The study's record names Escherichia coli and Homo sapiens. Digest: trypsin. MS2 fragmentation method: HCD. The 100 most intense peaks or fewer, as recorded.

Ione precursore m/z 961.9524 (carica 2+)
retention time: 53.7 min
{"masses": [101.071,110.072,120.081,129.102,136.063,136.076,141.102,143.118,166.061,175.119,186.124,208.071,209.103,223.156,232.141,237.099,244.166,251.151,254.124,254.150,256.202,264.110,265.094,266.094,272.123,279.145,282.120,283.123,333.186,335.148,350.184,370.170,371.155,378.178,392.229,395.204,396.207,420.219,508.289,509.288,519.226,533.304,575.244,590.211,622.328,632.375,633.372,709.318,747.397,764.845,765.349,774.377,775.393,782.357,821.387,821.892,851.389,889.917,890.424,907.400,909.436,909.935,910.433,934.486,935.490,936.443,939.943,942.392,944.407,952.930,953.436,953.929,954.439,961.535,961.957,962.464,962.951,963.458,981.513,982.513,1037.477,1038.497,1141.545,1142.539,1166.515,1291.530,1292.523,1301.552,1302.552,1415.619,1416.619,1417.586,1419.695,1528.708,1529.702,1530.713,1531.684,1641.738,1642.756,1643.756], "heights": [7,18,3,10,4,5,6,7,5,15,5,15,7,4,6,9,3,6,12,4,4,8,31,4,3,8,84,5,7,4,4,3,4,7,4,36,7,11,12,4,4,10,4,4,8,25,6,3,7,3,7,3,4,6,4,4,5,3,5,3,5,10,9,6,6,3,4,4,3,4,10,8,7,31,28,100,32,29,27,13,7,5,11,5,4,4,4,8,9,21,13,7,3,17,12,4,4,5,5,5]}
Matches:
* (cam)-SHLLNC(cam)C(cam)PHDVLSGTR 70%
* SH(cam)LLNC(cam)C(cam)PHDVLSGTR 15%
* none of these 15%
Too few site-determining ions to place the modification firmly.
Protein: Putative RNA-binding protein Luc7-like 2 (LUC7L2, Q9Y383); Organism: Homo sapiens
What each peak is, taking the likeliest candidate:
175.12,y1
333.19,y3
420.22,y4
533.30,y5
632.38,y6
747.40,y7
981.51,y9
1141.55,y10
1301.55,y11
1415.62,y12
1528.71,y13
764.85,y13^2
821.39,y14^2
889.92,y15^2
282.12,b2
395.20,b3
508.29,b4
622.33,b5
782.36,b6
942.39,b7
1291.53,b10
264.11,b2-18
765.35,b6-17
254.12,a2
952.93,precursor-18^2
953.44,precursor-17^2
961.96,precursor^2
223.16,int. HL-28
251.15,int. HL
110.07,Imm-H
283.12,b2 M+1
396.21,b3 M+1
509.29,b4 M+1
633.37,y6 M+1
821.89,y14^2 M+1
890.42,y15^2 M+1
982.51,y9 M+1
1142.54,y10 M+1
1292.52,b10 M+1
1302.55,y11 M+1
1416.62,y12 M+1
1529.70,y13 M+1
1530.71,y13 M+2